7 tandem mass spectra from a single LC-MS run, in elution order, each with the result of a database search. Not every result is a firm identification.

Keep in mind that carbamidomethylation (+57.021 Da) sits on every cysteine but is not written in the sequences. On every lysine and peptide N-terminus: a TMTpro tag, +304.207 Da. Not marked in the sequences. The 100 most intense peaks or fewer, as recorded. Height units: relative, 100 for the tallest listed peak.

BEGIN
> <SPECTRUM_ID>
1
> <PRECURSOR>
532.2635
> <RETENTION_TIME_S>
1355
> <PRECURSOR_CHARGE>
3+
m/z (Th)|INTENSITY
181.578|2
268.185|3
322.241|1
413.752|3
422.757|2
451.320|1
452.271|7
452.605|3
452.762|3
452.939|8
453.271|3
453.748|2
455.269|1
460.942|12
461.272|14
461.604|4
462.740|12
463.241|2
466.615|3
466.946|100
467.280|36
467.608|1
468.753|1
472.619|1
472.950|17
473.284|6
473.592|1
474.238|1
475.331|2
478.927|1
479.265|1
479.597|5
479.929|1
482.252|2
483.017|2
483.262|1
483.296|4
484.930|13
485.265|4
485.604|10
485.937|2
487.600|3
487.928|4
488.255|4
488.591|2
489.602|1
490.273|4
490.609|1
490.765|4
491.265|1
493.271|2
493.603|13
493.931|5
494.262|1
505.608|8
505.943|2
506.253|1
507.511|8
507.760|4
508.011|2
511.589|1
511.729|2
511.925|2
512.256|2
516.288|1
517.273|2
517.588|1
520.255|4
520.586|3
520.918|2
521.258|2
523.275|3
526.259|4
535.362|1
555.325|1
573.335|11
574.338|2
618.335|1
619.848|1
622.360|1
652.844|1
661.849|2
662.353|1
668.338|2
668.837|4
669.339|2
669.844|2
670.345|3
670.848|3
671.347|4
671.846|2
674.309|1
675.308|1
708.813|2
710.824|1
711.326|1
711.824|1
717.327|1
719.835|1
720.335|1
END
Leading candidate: GRS(ph)RT(ph)PLTSR, probability 90%
PTMs: phosphorylation on S3 and phosphorylation on T5
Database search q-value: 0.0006
Protein: Serine/arginine repetitive matrix protein 2 (Srrm2, Q8BTI8)
Location: 1796-1805
Organism: Mus musculus
Peak labels: 573.335 y_5; 511.729 b_5(2+); 710.824 b_9(2+); 555.325 y_5-H2O; 462.740 b_5-H3PO4(2+); 618.335 b_8-H3PO4(2+); 661.849 b_9-H3PO4(2+); 526.259 parent-H2O(3+); 463.241 b_5-H3PO4(2+)+i; 574.338 y_5+i; 662.353 b_9-H3PO4(2+)+i; 711.326 b_9(2+)+i; 711.824 b_9(2+)+2i

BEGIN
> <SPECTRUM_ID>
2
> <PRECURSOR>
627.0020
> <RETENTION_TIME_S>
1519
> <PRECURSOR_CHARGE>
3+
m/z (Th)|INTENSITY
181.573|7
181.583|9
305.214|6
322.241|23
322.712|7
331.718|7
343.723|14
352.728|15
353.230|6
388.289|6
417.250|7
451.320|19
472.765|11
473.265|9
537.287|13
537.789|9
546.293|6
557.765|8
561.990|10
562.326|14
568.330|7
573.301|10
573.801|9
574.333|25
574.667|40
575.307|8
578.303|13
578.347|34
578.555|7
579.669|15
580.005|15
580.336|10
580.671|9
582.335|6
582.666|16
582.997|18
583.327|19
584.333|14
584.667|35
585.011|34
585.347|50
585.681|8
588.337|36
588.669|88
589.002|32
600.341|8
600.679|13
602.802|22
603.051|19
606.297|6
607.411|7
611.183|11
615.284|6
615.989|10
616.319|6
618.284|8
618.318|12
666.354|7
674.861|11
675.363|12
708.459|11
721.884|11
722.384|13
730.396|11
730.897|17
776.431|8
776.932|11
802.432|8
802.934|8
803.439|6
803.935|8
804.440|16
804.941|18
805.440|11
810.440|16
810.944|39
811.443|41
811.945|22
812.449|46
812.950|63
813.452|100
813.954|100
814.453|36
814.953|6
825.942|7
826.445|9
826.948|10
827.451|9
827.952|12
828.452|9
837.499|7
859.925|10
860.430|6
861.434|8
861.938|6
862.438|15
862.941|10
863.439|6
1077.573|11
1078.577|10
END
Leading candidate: S(ph)RREEETGVK, probability 90%
PTMs: phosphorylation on S1
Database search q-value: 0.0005
Protein: Myeloid cell nuclear differentiation antigen-like protein (Mndal, D0QMC3)
Location: 244-253
Organism: Mus musculus
Peak labels: 451.320 y_1 +K; 607.411 y_3 +GV; 708.459 y_4 +T; 837.499 y_5 +E; 1077.573 y_7-H2O; 343.723 b_3-H3PO4(2+); 472.765 b_5-H3PO4(2+); 537.287 b_6-H3PO4(2+); 305.214 whole tag; 473.265 b_5-H3PO4(2+)+i; 537.789 b_6-H3PO4(2+)+i; 1078.577 y_7-H2O+i

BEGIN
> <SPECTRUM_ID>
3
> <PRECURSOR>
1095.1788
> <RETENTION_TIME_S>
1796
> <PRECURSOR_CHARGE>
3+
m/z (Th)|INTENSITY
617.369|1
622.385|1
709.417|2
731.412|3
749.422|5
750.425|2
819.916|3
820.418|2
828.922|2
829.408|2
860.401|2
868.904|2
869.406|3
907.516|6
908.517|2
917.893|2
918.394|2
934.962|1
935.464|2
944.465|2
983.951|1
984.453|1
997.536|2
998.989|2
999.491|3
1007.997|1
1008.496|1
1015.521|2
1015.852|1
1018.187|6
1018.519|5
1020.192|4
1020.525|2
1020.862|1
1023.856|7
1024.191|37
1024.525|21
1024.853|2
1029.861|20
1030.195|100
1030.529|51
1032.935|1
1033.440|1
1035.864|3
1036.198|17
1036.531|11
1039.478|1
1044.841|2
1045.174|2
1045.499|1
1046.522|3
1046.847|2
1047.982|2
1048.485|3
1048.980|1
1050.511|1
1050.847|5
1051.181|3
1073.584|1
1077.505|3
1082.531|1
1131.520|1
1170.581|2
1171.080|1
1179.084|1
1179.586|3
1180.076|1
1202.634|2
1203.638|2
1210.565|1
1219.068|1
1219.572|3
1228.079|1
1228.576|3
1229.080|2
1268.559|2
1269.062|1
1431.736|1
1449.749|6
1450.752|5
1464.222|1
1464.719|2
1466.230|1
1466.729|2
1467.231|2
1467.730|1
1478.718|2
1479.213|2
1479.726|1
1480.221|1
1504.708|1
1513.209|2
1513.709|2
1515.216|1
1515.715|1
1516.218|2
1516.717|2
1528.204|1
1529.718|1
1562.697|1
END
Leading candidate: RSSNPPARS(ph)QS(ph)SDTEQPSPTSGGGK, probability 30% or RSSNPPARSQS(ph)S(ph)DTEQPSPTSGGGK, probability 25% or RSSNPPARS(ph)QSS(ph)DTEQPSPTSGGGK, probability 20%
Peak labels, taking the likeliest candidate: 622.385 y_4; 709.417 y_5 +S; 907.516 y_7 +PT; 1449.749 y_12; 749.422 b_4; 917.893 b_13(2+); 1032.935 b_15(2+) +TE; 1073.584 y_9-H2O; 1202.634 y_10-NH3; 1431.736 y_12-H2O; 1219.068 y_21-H3PO4(2+); 617.369 b_3-H2O; 731.412 b_4-H2O; 997.536 b_7-NH3; 868.904 b_13-H3PO4(2+); 983.951 b_15-H3PO4(2+); 1047.982 b_16-H3PO4(2+); 750.425 b_4+i; 869.406 b_13-H3PO4(2+)+i; 908.517 y_7+i; 918.394 b_13(2+)+i; 984.453 b_15-H3PO4(2+)+i; 1033.440 b_15(2+)+i; 1048.485 b_16-H3PO4(2+)+i; 1048.980 b_16-H3PO4(2+)+2i; 1203.638 y_10-NH3+i; 1219.572 y_21-H3PO4(2+)+i; 1450.752 y_12+i

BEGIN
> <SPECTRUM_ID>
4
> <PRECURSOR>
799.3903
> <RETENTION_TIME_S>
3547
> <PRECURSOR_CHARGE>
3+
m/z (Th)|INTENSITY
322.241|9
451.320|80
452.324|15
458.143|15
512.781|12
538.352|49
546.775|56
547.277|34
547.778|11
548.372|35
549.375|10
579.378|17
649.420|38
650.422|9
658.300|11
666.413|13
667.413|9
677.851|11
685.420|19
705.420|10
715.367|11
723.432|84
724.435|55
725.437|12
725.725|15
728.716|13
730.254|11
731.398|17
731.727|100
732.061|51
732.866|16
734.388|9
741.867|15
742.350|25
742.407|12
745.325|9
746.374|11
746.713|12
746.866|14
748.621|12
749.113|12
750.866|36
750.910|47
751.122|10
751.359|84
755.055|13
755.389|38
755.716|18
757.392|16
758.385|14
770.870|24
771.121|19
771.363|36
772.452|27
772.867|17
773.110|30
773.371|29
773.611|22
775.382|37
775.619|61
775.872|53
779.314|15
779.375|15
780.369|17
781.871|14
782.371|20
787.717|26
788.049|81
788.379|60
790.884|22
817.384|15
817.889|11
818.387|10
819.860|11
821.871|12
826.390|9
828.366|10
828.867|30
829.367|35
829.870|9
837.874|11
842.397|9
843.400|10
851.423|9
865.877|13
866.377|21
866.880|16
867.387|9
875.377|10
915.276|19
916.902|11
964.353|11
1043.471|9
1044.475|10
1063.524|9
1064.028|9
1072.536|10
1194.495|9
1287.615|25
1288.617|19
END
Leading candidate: ALT(ph)GDSNSGGQDSVGSQK, probability 75% or ALTGDS(ph)NSGGQDSVGSQK, probability 15%
Protein: FYVE, RhoGEF and PH domain-containing protein 6 (Fgd6, Q69ZL1)
Location: 378-395
Organism: Mus musculus
Peak labels, taking the likeliest candidate: 451.320 y_1 +K; 579.378 y_2 +Q; 666.413 y_3 +S; 723.432 y_4 +G; 512.781 y_7(2+) +DSV; 842.397 b_5; 1043.471 b_7 +SN; 705.420 y_4-H2O; 826.390 y_14-H2O(2+); 452.324 y_1+i; 667.413 y_3+i; 724.435 y_4+i; 725.437 y_4+2i; 843.400 b_5+i; 1044.475 b_7+i

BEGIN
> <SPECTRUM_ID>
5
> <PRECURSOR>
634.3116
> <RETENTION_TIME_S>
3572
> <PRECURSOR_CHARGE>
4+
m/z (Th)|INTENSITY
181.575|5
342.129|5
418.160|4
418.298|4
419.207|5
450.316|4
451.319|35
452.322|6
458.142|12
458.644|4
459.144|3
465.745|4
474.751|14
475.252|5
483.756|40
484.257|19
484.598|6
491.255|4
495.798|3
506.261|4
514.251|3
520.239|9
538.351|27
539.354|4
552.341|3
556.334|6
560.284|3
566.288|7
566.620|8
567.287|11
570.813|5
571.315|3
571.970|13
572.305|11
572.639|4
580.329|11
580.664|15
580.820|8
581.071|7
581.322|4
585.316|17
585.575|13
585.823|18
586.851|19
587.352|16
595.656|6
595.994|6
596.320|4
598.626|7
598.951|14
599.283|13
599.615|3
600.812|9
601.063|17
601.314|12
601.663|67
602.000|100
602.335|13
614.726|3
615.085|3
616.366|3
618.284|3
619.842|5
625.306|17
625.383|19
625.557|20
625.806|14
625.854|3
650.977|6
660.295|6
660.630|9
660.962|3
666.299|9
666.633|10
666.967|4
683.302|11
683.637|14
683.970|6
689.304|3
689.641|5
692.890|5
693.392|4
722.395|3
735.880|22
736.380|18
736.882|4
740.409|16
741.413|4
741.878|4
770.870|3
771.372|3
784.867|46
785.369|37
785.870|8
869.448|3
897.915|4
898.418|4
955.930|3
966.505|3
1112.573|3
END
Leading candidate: VRASS(ph)RVS(ph)GGFPEDSSK, probability 70% or VRAS(ph)SRVS(ph)GGFPEDSSK, probability 25%
Protein: Syntaxin-7 (Stx7, O70439)
Location: 122-138
Organism: Mus musculus
Peak labels, taking the likeliest candidate: 451.319 y_1 +K; 538.351 y_2 +S; 625.383 y_3 +S; 740.409 y_4 +D; 869.448 y_5 +E; 966.505 y_6 +P; 483.756 y_6(2+); 570.813 b_7(2+); 784.867 b_11(2+); 897.915 b_13(2+) +PE; 598.951 b_13(3+); 666.299 b_15(3+) +DS; 722.395 y_4-H2O; 474.751 y_6-H2O(2+); 689.304 y_10-NH3(2+); 735.880 b_11-H3PO4(2+); 342.129 internal PED; 452.322 y_1+i; 475.252 y_6-H2O(2+)+i; 484.257 y_6(2+)+i; 539.354 y_2+i; 571.315 b_7(2+)+i; 599.283 b_13(3+)+i; 599.615 b_13(3+)+2i; 666.633 b_15(3+)+i; 666.967 b_15(3+)+2i; 736.380 b_11-H3PO4(2+)+i; 736.882 b_11-H3PO4(2+)+2i; 741.413 y_4+i; 785.369 b_11(2+)+i; 785.870 b_11(2+)+2i; 898.418 b_13(2+)+i

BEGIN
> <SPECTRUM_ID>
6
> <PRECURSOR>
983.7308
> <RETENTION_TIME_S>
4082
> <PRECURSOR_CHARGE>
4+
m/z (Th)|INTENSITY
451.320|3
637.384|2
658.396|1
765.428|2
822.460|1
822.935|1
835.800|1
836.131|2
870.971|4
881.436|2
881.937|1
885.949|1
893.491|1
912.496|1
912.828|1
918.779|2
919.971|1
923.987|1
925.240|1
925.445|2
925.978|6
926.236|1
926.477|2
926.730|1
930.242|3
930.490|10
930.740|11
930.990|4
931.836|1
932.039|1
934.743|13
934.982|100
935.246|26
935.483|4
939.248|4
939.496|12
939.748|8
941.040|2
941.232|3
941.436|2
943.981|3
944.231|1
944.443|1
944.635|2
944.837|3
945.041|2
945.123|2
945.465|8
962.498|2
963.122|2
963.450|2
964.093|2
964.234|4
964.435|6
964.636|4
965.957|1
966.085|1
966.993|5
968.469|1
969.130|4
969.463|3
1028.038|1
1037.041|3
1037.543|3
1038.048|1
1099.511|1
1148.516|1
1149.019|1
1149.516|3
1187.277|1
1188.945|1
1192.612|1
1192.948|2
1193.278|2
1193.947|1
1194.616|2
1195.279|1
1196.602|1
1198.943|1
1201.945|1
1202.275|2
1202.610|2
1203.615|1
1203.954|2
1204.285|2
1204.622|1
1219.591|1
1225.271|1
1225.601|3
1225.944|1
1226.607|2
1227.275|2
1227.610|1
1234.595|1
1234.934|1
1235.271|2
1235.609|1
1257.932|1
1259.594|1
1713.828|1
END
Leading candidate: RNT(ph)CNS(ph)TEKPEELVRTPEEANAGEK, probability 40% or RNTCNS(ph)T(ph)EKPEELVRTPEEANAGEK, probability 30% or RNT(ph)CNST(ph)EKPEELVRTPEEANAGEK, probability 15%
Protein: CapZ-interacting protein (Rcsd1, Q3UZA1)
Location: 241-265
Organism: Mus musculus
Peak labels, taking the likeliest candidate: 451.320 y_1 +K; 637.384 y_3 +GE; 822.460 y_5 +NA; 893.491 y_6 +A; 923.987 y_14(2+); 1037.041 y_16(2+) +PE; 835.800 y_17(3+) +K; 912.496 y_19(3+) +TE; 1028.038 y_16-H2O(2+); 658.396 b_3-H3PO4; 881.436 b_9-H3PO4(2+); 836.131 y_17(3+)+i; 881.937 b_9-H3PO4(2+)+i; 912.828 y_19(3+)+i; 1037.543 y_16(2+)+i; 1038.048 y_16(2+)+2i

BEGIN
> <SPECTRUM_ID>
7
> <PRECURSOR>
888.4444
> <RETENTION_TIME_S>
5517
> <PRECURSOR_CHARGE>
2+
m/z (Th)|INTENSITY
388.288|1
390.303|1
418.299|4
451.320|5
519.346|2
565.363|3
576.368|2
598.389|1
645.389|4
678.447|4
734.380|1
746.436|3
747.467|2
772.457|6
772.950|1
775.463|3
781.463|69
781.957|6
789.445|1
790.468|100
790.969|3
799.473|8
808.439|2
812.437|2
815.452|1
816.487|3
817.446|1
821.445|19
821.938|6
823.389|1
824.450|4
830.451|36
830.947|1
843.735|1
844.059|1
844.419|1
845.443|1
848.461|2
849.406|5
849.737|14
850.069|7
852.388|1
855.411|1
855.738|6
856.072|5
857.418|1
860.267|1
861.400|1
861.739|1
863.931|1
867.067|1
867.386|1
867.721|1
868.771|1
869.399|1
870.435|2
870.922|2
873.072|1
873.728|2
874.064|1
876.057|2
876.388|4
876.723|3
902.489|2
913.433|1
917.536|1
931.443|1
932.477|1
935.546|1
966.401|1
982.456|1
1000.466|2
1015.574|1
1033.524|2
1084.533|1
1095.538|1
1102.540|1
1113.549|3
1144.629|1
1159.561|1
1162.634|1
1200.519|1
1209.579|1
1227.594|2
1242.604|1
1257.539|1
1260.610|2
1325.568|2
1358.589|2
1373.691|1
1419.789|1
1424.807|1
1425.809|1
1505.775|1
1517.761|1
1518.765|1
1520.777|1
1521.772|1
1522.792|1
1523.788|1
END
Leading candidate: LTGS(ph)TSS(ph)LNK, probability 85%
PTMs: phosphorylation on S4 and phosphorylation on S7
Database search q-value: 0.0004
Protein: Exocyst complex component 1 (Exoc1, Q8R3S6)
Location: 467-476
Organism: Mus musculus
Peak labels: 451.320 y_1 +K; 565.363 y_2 +N; 678.447 y_3 +L; 845.443 y_4 +S(ph); 932.477 y_5 +S; 1033.524 y_6 +T; 1200.519 y_7 +S(ph); 1257.539 y_8 +G; 1358.589 y_9 +T; 418.299 b_1 +L; 519.346 b_2 +T; 576.368 b_3 +G; 844.419 b_5 +S(ph)T; 931.443 b_6 +S; 1325.568 b_9 +S(ph)LN; 747.467 y_4-H3PO4; 935.546 y_6-H3PO4; 1102.540 y_7-H3PO4; 1159.561 y_8-H3PO4; 1260.610 y_9-H3PO4; 645.389 b_4-H3PO4; 746.436 b_5-H3PO4; 913.433 b_6-H2O; 1000.466 b_7-H3PO4; 1113.549 b_8-H3PO4; 1227.594 b_9-H3PO4; 390.303 a_1

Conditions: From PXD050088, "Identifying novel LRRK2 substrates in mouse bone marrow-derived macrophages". This sample is of Mus musculus origin. The sample: material: bone marrow-derived macrophages. Peptides were produced with trypsin as the protease. MS instrument: Orbitrap Eclipse | fragmentation: CID.